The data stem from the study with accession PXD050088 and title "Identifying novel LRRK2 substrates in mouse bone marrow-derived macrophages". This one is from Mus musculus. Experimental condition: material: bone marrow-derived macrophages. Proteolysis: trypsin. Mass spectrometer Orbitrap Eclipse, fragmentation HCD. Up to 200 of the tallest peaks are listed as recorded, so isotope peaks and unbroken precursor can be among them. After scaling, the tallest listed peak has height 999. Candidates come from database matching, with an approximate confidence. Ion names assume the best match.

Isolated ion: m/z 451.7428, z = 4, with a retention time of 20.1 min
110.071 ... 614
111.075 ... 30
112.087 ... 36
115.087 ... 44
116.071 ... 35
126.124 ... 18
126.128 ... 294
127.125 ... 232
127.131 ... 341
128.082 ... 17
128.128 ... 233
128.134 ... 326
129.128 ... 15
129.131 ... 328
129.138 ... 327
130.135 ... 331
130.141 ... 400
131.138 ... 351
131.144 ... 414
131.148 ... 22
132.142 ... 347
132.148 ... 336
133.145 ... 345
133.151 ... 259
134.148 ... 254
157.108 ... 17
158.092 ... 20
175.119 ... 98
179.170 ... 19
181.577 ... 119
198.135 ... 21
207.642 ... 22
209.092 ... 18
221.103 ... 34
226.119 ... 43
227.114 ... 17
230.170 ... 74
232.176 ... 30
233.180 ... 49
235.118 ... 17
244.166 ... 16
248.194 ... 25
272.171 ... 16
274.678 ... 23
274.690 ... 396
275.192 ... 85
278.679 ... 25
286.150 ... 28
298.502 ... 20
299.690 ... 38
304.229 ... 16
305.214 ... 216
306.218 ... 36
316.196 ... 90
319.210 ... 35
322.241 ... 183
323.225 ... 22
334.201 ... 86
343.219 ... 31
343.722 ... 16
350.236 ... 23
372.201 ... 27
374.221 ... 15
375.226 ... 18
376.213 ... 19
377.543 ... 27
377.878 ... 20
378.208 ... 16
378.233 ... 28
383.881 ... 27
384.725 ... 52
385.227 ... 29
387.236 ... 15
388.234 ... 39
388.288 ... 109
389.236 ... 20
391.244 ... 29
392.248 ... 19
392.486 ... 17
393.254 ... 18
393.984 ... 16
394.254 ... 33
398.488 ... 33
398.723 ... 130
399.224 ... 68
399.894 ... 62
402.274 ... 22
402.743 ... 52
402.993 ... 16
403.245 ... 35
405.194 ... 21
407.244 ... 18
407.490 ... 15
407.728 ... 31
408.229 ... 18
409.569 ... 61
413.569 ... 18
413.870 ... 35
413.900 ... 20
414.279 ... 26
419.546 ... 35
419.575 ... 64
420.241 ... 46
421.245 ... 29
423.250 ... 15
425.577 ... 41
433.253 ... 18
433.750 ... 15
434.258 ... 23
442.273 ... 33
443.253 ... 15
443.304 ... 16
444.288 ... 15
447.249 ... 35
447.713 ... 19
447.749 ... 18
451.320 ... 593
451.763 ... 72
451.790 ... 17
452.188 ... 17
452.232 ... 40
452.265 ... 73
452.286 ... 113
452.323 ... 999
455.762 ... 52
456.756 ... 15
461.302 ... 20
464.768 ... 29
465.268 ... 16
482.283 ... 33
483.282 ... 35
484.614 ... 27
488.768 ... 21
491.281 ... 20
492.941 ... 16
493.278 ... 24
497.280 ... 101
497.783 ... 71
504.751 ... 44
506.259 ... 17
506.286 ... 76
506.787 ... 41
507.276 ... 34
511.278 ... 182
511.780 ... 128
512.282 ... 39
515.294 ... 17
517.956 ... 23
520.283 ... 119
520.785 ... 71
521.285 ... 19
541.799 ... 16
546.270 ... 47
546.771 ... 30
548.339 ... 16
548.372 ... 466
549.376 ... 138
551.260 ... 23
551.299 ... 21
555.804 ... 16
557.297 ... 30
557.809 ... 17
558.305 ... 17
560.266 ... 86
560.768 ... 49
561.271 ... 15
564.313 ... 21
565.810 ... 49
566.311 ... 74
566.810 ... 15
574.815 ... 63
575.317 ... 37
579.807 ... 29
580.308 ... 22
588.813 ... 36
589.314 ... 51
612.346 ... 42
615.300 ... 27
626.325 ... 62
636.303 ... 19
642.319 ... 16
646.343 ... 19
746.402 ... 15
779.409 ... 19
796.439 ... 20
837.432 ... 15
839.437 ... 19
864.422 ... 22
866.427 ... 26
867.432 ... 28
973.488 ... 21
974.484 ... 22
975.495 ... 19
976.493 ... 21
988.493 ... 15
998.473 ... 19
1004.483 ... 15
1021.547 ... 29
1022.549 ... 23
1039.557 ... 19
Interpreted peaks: y2 = 548.372, y2++ = 274.690, y3++ = 343.219, y4++ = 407.244, b1 = 442.273, b2++ = 299.690, b4++ = 447.713, b6++ = 560.266, b3-H3PO4++ = 334.201, b4-H3PO4 = 796.439, b4-H3PO4++ = 398.723, b5-H3PO4++ = 447.249, b6-H3PO4 = 1021.547, b6-H3PO4++ = 511.278, b6-H2O++ = 551.260, b7-H3PO4++ = 579.807, a1 = 414.279, imm. H = 110.071, imm. R-NH3 = 112.087, tag ion = 305.214, reporter ion = 126.124, reporter ion = 126.128, reporter ion = 127.125, reporter ion = 127.131, reporter ion = 128.128, reporter ion = 128.134, reporter ion = 129.128, reporter ion = 129.131, reporter ion = 129.138, reporter ion = 130.135, reporter ion = 130.141, reporter ion = 131.138, reporter ion = 131.144, reporter ion = 131.148, reporter ion = 132.142, reporter ion = 132.148, reporter ion = 133.145, reporter ion = 133.151, reporter ion = 134.148, imm. H isotope = 111.075, y2++ isotope = 275.192, tag ion isotope = 306.218, y3++ isotope = 343.722, b4-H3PO4++ isotope = 399.224, b5-H3PO4++ isotope = 447.749, b6-H3PO4++ isotope = 511.780, b6-H3PO4++ 2nd isotope = 512.282, y2 isotope = 549.376, b6++ isotope = 560.768, b6++ 2nd isotope = 561.271, b7-H3PO4++ isotope = 580.308, b6-H3PO4 isotope = 1022.549
Peptide call: [TMTpro]-HRS[Phospho]EPQHPK[TMTpro] (99%)
Theoretical neutral mass: 1802.9438 Da
Error: -1.0 ppm
Bonds covered: 6 of 8
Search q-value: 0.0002
Protein match: Pleckstrin homology domain-containing family A member 2 (Plekha2, Q9ERS5)
Protein positions: 399-407
Precursor neutral mass: 1802.942 Da